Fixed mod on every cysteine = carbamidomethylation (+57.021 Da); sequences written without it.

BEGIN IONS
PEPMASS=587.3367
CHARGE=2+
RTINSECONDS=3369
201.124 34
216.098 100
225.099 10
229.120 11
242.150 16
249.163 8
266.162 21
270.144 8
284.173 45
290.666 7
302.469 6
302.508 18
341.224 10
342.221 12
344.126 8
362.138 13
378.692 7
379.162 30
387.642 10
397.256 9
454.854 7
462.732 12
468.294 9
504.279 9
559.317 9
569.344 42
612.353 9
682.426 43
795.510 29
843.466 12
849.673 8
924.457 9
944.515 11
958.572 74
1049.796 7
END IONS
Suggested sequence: SQYLLTAIHK 99%
Chemical formula: C54H88N14O15
Source protein: Secreted frizzled-related protein 1 (SFRP1, Q8N474)
Position in protein: 277-286
Order not fixed by the main ion series: S1-Q2, H9-K10
Annotation: 216.10: b2, 266.16: y2-H2O, 284.17: y2, 362.14: b3-NH3, 379.16: b3, 397.26: y3, 468.29: y4, 569.34: y5, 682.43: y6, 795.51: y7, 958.57: y8

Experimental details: Sample: Homo sapiens. Experimental condition: method: label-free LC-MS/MS, Q Exactive HF-X. Peptides were generated by digestion with trypsin. Fragmentation was done with HCD.